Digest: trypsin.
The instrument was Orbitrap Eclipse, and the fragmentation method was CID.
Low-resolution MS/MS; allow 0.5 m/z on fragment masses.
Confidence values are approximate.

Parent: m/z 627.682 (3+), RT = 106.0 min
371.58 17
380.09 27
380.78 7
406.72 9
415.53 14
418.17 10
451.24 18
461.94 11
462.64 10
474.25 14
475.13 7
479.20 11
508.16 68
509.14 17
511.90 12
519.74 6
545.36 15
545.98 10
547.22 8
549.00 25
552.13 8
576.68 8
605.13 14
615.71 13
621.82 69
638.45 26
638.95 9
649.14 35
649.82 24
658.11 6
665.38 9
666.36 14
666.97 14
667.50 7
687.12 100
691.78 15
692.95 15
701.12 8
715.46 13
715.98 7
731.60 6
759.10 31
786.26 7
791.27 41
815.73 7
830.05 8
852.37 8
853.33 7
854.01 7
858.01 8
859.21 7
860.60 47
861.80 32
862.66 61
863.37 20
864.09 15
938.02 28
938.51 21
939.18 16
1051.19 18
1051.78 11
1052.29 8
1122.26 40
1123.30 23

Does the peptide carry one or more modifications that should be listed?
Yes, specifically a TMTpro tag on the N-terminus and a TMTpro tag on K11.

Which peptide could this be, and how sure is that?
(+304.21)-EDLEFIAHNGK(+304.21) (99%)

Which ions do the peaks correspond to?
451.24  y1
508.16  y2
759.10  y4
380.09  y4^2
830.05  y5
415.53  y5^2
545.98  y7^2
666.97  y9^2
549.00  b2
791.27  b4
938.02  b5
1051.19  b6
1122.26  b7
687.12  b9^2
605.13  y3-17
509.14  y2 iso1
1123.30  b7 iso1

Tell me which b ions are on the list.
b2, b4, b5, b6, b7 and b9.